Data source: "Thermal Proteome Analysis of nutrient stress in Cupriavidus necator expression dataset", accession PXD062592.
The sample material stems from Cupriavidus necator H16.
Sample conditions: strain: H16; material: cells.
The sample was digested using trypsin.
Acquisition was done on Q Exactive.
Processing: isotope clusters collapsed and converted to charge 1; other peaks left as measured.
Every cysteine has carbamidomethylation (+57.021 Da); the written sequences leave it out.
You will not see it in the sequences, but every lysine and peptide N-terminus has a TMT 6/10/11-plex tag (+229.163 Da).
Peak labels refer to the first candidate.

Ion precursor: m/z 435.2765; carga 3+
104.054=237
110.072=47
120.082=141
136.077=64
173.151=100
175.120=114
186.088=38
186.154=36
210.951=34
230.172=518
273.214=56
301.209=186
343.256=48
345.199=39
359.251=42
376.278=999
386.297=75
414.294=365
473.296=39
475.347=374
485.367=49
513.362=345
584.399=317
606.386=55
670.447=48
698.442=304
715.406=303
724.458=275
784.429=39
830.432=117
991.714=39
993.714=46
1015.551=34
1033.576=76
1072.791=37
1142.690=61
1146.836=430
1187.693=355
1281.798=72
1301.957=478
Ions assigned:
| m/z | ion |
|---|---|
| 376.278 | y1 |
| 475.347 | y2 |
| 606.386 | y3 |
| 301.209 | b1 |
| 414.294 | b2 |
| 513.362 | b3 |
| 584.399 | b4 |
| 698.442 | b5 |
| 359.251 | y1-NH3 |
| 273.214 | a1 |
| 386.297 | a2 |
| 485.367 | a3 |
| 670.447 | a5 |
| 186.088 | int(AN) |
| 104.054 | Imm-M |
| 230.172 | whole tag |
Matches:
#1 ALVANMVK	secure
Precursor error: -1.7 ppm
Matched intensity: 57%
Cleavages seen: 7 of 7
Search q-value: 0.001
Protein match: Large ribosomal subunit protein uL6 (rplF, Q0K634)
Order taken from the database: none